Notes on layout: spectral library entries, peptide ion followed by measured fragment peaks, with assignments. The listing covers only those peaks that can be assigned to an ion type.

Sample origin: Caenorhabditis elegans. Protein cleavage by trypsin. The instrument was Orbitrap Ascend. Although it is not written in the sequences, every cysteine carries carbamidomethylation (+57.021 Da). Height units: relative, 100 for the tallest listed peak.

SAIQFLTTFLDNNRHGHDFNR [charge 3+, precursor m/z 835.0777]
-----
#1 120.081,7 (F immonium)
#2 131.082,12 (a2)
#3 159.076,8 (b2)
#4 175.119,11 (y1)
#5 242.150,18 (IQ internal)
#6 272.160,16 (b3)
#7 276.135,5 (y4 2+)
#8 400.218,7 (b4)
#9 436.230,19 (y3)
#10 547.289,14 (b5)
#11 633.794,23 (y10 2+)
#12 660.372,6 (b6)
#13 691.308,5 (y11 2+)
#14 744.693,9 (y18 3+)
#15 747.849,11 (y12 2+)
#16 782.388,13 (y19 3+)
#17 821.386,19 (y13 2+)
#18 829.404,10 (prec-NH3 3+)
#19 871.908,32 (y14 2+)
#20 882.398,5 (y7)
#21 913.924,7 (y15-NH3 2+)
#22 922.432,86 (y15 2+)
#23 970.456,9 (y16-NH3 2+)
#24 978.975,74 (y16 2+)
#25 1043.505,6 (y17-H2O 2+)
#26 1043.997,12 (y17-NH3 2+)
#27 1052.509,100 (y17 2+)
#28 1099.517,5 (b19-NH3 2+)
#29 1107.530,5 (y18-H2O 2+)
#30 1108.029,24 (b19 2+)
#31 1116.538,57 (y18 2+)
#32 1173.081,5 (y19 2+)
-----
Reliability: 0.99

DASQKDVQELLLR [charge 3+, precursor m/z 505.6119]
-----
#1 101.071,12 (Q immonium)
#2 102.055,9 (E immonium)
#3 159.076,98 (a2)
#4 175.119,31 (y1)
#5 187.071,52 (b2)
#6 216.098,15 (SQ internal)
#7 274.103,7 (b3)
#8 288.203,30 (y2)
#9 377.234,16 (y6-H2O 2+)
#10 401.287,59 (y3)
#11 459.220,8 (SQKD internal)
#12 499.609,6 (prec-H2O 3+)
#13 499.940,7 (prec-NH3 3+)
#14 514.371,55 (y4)
#15 548.822,7 (y9-NH3 2+)
#16 557.336,25 (y9 2+)
#17 612.359,13 (y10-H2O 2+)
#18 612.854,16 (y10-NH3 2+)
#19 621.366,5 (y10 2+)
#20 625.403,6 (y5-H2O)
#21 627.274,7 (b6-H2O)
#22 643.413,93 (y5)
#23 645.284,30 (b6)
#24 655.877,12 (y11-H2O 2+)
#25 656.371,24 (y11-NH3 2+)
#26 664.881,93 (y11 2+)
#27 665.382,100 (y11 2+ M+1)
#28 744.352,24 (b7)
#29 754.446,17 (y6-NH3)
#30 771.471,30 (y6)
#31 870.538,10 (y7)
#32 872.414,8 (b8)
#33 968.546,7 (y8-NH3)
#34 985.568,27 (y8)
#35 1001.456,13 (b9)
#36 1113.660,10 (y9)
-----
Reliability: 0.99

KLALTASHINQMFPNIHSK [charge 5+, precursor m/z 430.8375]
-----
#1 110.071,12 (H immonium)
#2 120.081,76 (F immonium)
#3 129.102,22 (y1-H2O)
#4 130.087,10 (y1-NH3)
#5 212.103,13 (PN internal)
#6 225.098,10 (SH internal)
#7 234.145,11 (y2)
#8 251.151,10 (HI internal)
#9 296.197,7 (b3-NH3)
#10 313.223,16 (b3)
#11 339.189,12 (y6-H2O 2+)
#12 348.195,100 (y6 2+)
#13 371.205,21 (y3)
#14 411.745,8 (b8 2+)
#15 421.729,24 (y7 2+)
#16 426.307,29 (b4)
#17 462.247,8 (PNIH internal)
#18 484.287,9 (y4)
#19 525.310,14 (b10 2+)
#20 525.812,17 (b10 2+ M+1)
#21 589.339,35 (b11 2+)
#22 598.329,26 (y5)
#23 695.384,98 (y6)
#24 842.452,11 (y7)
-----
Reliability: 0.99

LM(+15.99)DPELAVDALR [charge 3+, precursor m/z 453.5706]
-----
#1 102.055,4 (E immonium)
#2 143.118,10 (AV-CO internal)
#3 157.134,5 (LA-CO internal)
#4 171.113,3 (AV internal)
#5 175.119,18 (y1)
#6 185.129,6 (LA internal)
#7 197.129,3 (b2-CH4SO)
#8 215.104,5 (VD internal)
#9 227.103,7 (PE internal)
#10 261.126,10 (b2)
#11 271.176,3 (y2-NH3)
#12 286.141,4 (AVD internal)
#13 287.173,8 (y5 2+)
#14 288.203,5 (y2)
#15 340.187,8 (PEL internal)
#16 342.130,7 (DPE internal)
#17 342.214,3 (y3-NH3)
#18 359.240,38 (y3)
#19 376.153,14 (b3)
#20 457.239,3 (y4-NH3)
#21 473.206,4 (b4)
#22 474.267,100 (y4)
#23 538.251,3 (b5-CH4SO)
#24 573.335,68 (y5)
#25 574.253,4 (a5)
#26 584.239,3 (b5-H2O)
#27 602.249,45 (b5)
#28 644.372,41 (y6)
#29 687.337,5 (a6)
#30 715.332,46 (b6)
#31 722.374,7 (b7-CH4SO)
#32 757.458,8 (y7)
#33 786.370,34 (b7)
-----
Reliability: 0.99

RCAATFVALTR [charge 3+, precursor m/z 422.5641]
-----
#1 120.081,54 (F immonium)
#2 143.118,3 (VA-CO internal)
#3 158.092,3 (y1-NH3)
#4 171.113,3 (VA internal)
#5 175.119,17 (y1)
#6 259.140,9 (y2-NH3)
#7 271.629,2 (b5-H2O 2+)
#8 276.167,16 (y2)
#9 280.181,2 (y5 2+)
#10 280.634,2 (b5 2+)
#11 317.139,3 (b2)
#12 345.163,4 (b6-H2O 2+)
#13 360.181,2 (a3)
#14 372.223,2 (y3-NH3)
#15 388.176,6 (b3)
#16 389.251,34 (y3)
#17 431.218,4 (a4)
#18 442.278,2 (y4-H2O)
#19 443.259,2 (y4-NH3)
#20 459.213,13 (b4)
#21 460.288,100 (y4)
#22 532.266,6 (a5)
#23 542.250,29 (b5-H2O)
#24 559.356,40 (y5)
#25 560.261,38 (b5)
#26 679.334,23 (a6)
#27 689.319,5 (b6-H2O)
#28 706.425,9 (y6)
#29 707.329,72 (b6)
#30 778.403,4 (a7)
#31 806.398,8 (b7)
#32 877.436,3 (b8)
-----
Reliability: 0.99